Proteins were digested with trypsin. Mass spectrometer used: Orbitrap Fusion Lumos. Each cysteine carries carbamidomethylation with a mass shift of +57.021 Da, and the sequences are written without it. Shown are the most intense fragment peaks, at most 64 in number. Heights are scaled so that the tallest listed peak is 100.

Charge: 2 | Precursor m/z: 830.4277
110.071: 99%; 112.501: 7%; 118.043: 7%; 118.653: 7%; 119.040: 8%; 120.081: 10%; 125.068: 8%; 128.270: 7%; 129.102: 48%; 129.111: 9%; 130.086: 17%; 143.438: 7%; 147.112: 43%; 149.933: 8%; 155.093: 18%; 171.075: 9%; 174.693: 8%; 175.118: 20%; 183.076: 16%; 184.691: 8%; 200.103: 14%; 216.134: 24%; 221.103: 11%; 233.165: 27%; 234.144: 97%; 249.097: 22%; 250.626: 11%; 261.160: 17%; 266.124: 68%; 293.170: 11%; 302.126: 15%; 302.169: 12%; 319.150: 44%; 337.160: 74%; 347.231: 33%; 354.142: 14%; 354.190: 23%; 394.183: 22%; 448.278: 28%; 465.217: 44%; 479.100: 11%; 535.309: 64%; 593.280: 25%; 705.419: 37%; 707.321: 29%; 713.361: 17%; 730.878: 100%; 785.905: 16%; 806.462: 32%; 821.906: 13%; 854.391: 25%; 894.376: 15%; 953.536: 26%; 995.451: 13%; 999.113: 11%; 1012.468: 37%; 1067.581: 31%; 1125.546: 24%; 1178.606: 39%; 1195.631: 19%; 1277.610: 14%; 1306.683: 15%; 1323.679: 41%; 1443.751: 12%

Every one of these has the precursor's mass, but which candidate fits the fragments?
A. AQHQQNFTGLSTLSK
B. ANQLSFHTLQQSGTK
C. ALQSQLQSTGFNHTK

Candidate A.

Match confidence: 99%
Fragment matches:
- 730.878: y13++
- 110.071: imm H
- 234.144: y2+
- 337.160: b3+
- 266.124: int. QH
- 535.309: y5+
- 129.102: y1-H2O+
- 319.150: b3-H2O+
- 465.217: b4+
- 147.112: y1+
- 1323.679: y12+
- 1178.606: y11-NH3+
- 1012.468: b9+
- 705.419: y7+
- 347.231: y3+
- 806.462: y8+
- 1067.581: y10+
- 707.321: b6+
- 448.278: y4+
- 953.536: y9+
- 854.391: b7+
- 593.280: b5+
- 1125.546: b10+
- 216.134: y2-H2O+
- 394.183: int. QHQ
- 1195.631: y11+
- 130.086: y1-NH3+
- 183.076: b2-NH3+
- 785.905: y14-H2O++
- 1306.683: y12-NH3+
- 200.103: b2+
- 821.906: precursor-NH3++
- 995.451: b9-NH3+
- 302.169: int. LST
- 120.081: imm F